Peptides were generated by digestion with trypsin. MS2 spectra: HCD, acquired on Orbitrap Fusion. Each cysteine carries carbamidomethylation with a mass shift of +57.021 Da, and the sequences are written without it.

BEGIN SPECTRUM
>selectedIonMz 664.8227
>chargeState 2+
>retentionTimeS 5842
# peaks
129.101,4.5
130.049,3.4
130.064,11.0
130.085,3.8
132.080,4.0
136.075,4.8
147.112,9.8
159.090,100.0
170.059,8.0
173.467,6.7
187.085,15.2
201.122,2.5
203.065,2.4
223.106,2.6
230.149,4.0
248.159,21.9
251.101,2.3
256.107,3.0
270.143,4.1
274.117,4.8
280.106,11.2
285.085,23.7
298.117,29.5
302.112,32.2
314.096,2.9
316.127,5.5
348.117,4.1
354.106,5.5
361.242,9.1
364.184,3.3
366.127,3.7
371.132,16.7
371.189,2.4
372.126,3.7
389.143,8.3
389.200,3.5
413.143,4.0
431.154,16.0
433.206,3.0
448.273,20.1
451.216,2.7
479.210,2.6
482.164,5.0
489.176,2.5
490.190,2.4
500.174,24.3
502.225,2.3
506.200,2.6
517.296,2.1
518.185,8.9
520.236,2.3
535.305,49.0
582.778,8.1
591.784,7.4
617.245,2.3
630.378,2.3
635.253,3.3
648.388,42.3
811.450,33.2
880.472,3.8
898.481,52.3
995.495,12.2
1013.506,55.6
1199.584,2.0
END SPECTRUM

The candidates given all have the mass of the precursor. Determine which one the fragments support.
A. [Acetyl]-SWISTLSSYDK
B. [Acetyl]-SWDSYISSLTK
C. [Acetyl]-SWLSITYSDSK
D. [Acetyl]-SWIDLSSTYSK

Candidate B, [Acetyl]-SWDSYISSLTK. The b and y ion matches total 5 for A, 14 for B, 5 for C and 5 for D.

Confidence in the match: 0.99
What each peak is: 147.112 is y1; 248.159 is y2; 361.242 is y3; 448.273 is y4; 535.305 is y5; 648.388 is y6; 811.450 is y7; 898.481 is y8; 1013.506 is y9; 1199.584 is y10; 130.049 is b1; 316.127 is b2; 431.154 is b3; 518.185 is b4; 129.101 is y1-H2O; 130.085 is y1-NH3; 230.149 is y2-H2O; 517.296 is y5-H2O; 630.378 is y6-H2O; 880.472 is y8-H2O; 995.495 is y9-H2O; 591.784 is y10-NH3(2+); 298.117 is b2-H2O; 413.143 is b3-H2O; 500.174 is b4-H2O; 490.190 is a4; 201.122 is internal IS; 203.065 is internal DS; 223.106 is internal SY-CO; 251.101 is internal SY; 274.117 is internal WD-CO; 302.112 is internal WD; 348.117 is internal DSY-H2O; 364.184 is internal SYI; 366.127 is internal DSY; 371.132 is internal WDS-H2O; 389.143 is internal WDS; 389.200 is internal SSLT; 451.216 is internal SYIS; 479.210 is internal DSYI; 136.075 is Imm-Y; 159.090 is Imm-W